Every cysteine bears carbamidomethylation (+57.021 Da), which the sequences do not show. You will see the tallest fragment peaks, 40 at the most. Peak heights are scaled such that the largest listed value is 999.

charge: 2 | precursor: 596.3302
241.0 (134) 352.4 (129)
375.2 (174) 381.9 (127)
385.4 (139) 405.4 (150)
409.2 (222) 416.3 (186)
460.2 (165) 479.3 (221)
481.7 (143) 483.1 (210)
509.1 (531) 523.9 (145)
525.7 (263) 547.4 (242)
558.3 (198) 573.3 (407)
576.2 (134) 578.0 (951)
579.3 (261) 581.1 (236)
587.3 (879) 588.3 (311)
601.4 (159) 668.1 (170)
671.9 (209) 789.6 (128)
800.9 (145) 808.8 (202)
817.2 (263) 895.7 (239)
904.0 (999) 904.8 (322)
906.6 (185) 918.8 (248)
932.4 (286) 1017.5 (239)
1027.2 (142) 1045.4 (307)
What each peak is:
409.2  y7++
460.2  y4+
509.1  y9++
573.3  y5+
587.3  p-H2O++
817.2  y7+
932.4  b9+
1017.5  y9+
1045.4  b10+
Best hit: SSISEDLSIIK (secure)
Calculated monoisotopic mass: 1190.6394 Da | Bond coverage: 6 of 10 | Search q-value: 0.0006 | Protein: Purine operon repressor PurR (C8U37_10353, A0A2T5IPD0) | Residues: 38-48 | Protein's organism: Trichococcus patagoniensis | Neutral mass: 1190.646 Da | Order not fixed by the main ion series: I3-S4, E5-D6, S8-I9

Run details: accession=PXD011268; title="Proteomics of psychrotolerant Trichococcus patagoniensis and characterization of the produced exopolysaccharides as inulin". The biological source of the sample is Trichococcus patagoniensis. The sample: strain: DSM 18806T; material: cells; treatment: growth at 30 °C; extract: French press lysate, in-gel tryptic digest; fraction: gel slice c. enzyme=trypsin. Peptides were fragmented with CID and the spectra were recorded on LTQ Orbitrap. Expect fragment mass errors of up to 0.5 m/z.